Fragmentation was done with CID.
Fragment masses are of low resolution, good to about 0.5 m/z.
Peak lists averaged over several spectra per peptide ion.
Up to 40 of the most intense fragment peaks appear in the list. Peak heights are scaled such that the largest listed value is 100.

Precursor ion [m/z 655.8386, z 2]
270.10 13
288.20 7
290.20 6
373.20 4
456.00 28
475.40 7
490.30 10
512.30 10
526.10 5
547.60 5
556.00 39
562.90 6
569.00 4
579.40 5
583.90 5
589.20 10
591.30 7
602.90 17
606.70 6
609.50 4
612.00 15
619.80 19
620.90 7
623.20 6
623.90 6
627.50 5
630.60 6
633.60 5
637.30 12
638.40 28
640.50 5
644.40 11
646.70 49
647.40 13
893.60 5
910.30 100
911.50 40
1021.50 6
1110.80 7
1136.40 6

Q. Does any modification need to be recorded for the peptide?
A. No reportable modification.

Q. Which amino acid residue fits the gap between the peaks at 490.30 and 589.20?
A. They sit 98.90 apart, and that matches valine (V) (residue mass 99.07).

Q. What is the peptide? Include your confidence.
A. SLSLPSHVAEDR
How sure: 99%

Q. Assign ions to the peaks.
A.
m/z 910.30: y8
m/z 646.70: parent-18^2
m/z 556.00: y10^2
m/z 456.00: y8^2
m/z 270.10: b3-18
m/z 490.30: y4
m/z 512.30: y9^2
m/z 589.20: y5
m/z 288.20: b3
m/z 1021.50: b10
m/z 290.20: y2
m/z 1136.40: b11
m/z 373.20: a4

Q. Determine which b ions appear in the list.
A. b3, b10 and b11.

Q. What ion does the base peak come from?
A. m/z 910.30 is labelled y8, which refers to the last 8 residues (PSHVAEDR), charge 1+.